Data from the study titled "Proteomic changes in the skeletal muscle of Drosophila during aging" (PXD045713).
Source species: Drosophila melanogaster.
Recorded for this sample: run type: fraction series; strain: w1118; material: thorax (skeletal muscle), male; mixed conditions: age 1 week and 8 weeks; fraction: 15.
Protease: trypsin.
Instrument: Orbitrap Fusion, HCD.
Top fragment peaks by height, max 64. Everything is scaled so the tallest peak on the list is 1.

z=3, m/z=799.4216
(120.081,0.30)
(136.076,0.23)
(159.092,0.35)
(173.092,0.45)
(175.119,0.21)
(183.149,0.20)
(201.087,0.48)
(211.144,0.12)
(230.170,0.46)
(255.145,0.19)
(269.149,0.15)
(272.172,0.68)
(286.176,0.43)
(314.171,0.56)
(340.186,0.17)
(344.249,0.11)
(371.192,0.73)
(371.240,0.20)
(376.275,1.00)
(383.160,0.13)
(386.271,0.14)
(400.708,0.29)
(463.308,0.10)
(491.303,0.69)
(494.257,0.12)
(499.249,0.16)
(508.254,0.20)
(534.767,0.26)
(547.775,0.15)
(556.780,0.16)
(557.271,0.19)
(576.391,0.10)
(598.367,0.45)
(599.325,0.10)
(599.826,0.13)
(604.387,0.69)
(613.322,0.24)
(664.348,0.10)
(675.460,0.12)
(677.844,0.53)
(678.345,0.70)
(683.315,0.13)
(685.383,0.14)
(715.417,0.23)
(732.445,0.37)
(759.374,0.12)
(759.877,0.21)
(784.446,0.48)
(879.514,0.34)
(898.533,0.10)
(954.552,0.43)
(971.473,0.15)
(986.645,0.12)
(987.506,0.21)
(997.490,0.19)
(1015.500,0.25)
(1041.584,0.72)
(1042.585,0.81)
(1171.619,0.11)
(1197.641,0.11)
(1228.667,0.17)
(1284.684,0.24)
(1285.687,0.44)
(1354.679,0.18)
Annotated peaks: {"120.08": "imm. F", "136.08": "imm. Y", "183.15": "internal PI-CO", "211.14": "internal PI", "230.17": "whole tag", "340.19": "internal PIE", "376.28": "y1+", "386.27": "b1+", "400.71": "b5++", "491.30": "y2+", "499.25": "b8-H2O++", "508.25": "b8++", "547.78": "b9-H2O++", "556.78": "b9++", "604.39": "y3+", "613.32": "b10++", "677.84": "b11++", "678.35": "b11++ 13C", "685.38": "b4+", "715.42": "y4-NH3+", "732.45": "y4+", "759.37": "b12++", "759.88": "b12++ 13C", "879.51": "y5+", "987.51": "a8+", "997.49": "b8-H2O+", "1015.50": "b8+", "1042.59": "y6+", "1171.62": "y7+", "1354.68": "b11+"}
Proposed peptides: {"[TMT6plex]-RPSDDGGTPIEYFQIDK[TMT6plex]": 0.99}
Mods: a TMT 6/10/11-plex tag on the N-terminus and a TMT 6/10/11-plex tag on K17
Precursor mass error: +0.2 ppm
Share of listed intensity explained: 50%
Backbone bonds with an ion: 12 of 16
Precursor neutral mass: 2395.243 Da
Order taken from the database: P2-D4, G6-T8